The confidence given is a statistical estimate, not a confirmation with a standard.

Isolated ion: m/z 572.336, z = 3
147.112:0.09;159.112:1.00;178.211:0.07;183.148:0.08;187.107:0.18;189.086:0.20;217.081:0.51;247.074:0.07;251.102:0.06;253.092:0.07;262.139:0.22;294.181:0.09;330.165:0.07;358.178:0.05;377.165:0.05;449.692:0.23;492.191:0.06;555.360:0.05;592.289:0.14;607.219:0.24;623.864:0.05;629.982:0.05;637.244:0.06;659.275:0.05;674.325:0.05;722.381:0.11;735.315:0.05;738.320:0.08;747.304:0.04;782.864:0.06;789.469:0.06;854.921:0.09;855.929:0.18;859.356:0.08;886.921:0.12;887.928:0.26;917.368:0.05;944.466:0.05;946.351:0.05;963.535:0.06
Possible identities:
1) AVNAIAVISSPHPVALR - 90%
Mods: none | Chemical formula: C77H131N23O21 | Calculated mass: 1713.9890 Da | Matched intensity: 4% | Protein match: Epoxide hydrolase EphE (ephE, I7FMD4) | Residues: 134-150 | Species: Mycolicibacterium smegmatis | Measured neutral mass: 1713.986 Da | Stretches of unproven order: A1-I5, A6-I8, P11-H12, P13-R17
Marked peaks:
555.360: y5
789.469: y7
963.535: y9
623.864: y12^2

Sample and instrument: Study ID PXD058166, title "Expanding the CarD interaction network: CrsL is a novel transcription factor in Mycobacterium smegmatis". Source organism: Mycolicibacterium smegmatis. Conditions of this sample: material: cells; genotype: CarD-FLAG; treatment: anhydrotetracycline induction; dose: 1 ng/mL anhydrotetracycline; time: exponential phase (6 h); medium: Middlebrook 7H9 with 0.2% glycerol and 0.05% Tween 80; extract: anti-FLAG immunoprecipitation eluate. Protease used: trypsin. The spectra come from Orbitrap Fusion Lumos, and fragmentation was by HCD.